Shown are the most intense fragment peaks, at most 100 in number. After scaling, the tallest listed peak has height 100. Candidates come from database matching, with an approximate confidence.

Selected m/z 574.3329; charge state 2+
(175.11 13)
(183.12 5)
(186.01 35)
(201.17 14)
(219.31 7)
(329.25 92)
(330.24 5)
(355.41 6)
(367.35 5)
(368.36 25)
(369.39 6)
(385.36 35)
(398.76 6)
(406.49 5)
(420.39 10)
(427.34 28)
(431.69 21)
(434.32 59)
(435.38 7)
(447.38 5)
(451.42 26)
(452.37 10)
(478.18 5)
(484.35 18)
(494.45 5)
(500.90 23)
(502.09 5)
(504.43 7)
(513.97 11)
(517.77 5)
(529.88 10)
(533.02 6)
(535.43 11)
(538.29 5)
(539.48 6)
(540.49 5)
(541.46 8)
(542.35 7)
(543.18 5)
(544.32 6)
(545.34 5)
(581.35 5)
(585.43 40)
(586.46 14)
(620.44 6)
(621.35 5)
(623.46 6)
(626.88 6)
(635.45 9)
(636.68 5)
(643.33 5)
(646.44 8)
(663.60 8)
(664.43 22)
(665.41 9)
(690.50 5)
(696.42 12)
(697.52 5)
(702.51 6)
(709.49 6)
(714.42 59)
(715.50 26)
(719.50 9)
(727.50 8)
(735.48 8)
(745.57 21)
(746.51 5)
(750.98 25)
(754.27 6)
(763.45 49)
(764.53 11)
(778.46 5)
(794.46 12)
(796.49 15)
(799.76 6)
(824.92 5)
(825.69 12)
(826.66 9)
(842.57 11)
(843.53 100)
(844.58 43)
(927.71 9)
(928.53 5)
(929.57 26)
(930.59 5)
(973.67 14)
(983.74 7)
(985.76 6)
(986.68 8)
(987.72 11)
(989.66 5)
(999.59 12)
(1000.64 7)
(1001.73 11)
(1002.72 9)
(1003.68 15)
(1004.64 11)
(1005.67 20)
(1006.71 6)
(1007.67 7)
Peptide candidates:
1. (itraq8)-EETVPLR (0.98)
PTMs: an iTRAQ 8-plex tag on the N-terminus
Molecular formula: C43[13C]7H86N13[15N]O16
Calculated monoisotopic mass: 1146.6551 Da
Intensity explained: 31%
From protein: Proteasome subunit beta type-1 (Psmb1, P18421)
Residues: 232-238
Observed mass: 1146.651 Da
Order not fixed by the main ion series: P5-L6
Fragment assignments: y6 (714.42) | b1 (434.32) | b4 (763.45) | y5 (585.43) | y3 (385.36) | y6 M+1 (715.50) | b3 (664.43) | y4 (484.35) | b6 (973.67) | y5 M+1 (586.46) | y1 (175.11) | y6-H2O (696.42) | a2 (535.43) | b5-H2O (842.57) | b4 M+1 (764.53) | b3 M+1 (665.41) | b3-H2O (646.44) | a4 (735.48) | b1 M+1 (435.38) | y3-H2O (367.35)

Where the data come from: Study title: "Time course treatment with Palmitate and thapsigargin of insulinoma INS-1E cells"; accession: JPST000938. Derived from Rattus rattus. Sample details: material: INS-1E insulinoma cells; strain: INS-1E. Proteins were proteolysed with trypsin. The peptide ions were fragmented by CID; the mass spectrometer was LTQ Orbitrap Velos. Fragment m/z values are accurate only to about 0.5.